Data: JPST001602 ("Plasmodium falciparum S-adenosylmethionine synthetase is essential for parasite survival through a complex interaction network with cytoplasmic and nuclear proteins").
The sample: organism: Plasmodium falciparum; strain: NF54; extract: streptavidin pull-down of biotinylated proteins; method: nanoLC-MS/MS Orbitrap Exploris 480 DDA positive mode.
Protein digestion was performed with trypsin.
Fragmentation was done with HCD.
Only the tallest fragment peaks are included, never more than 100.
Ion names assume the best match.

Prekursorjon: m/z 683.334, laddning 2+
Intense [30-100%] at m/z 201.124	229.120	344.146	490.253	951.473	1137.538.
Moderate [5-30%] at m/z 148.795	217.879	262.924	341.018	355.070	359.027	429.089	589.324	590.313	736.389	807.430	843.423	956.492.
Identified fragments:
- 490.253: y4
- 589.324: y5
- 736.389: y6
- 807.430: y7
- 951.473: y9
- 1137.538: y11
- 229.120: b2
- 344.146: b3
- 201.124: a2
Assignment: VEDAGSAFVDLDK (confident)
Mods: none
Calculated mass: 1364.6460 Da
Explained intensity: 70%
Bonds covered: 7 of 12
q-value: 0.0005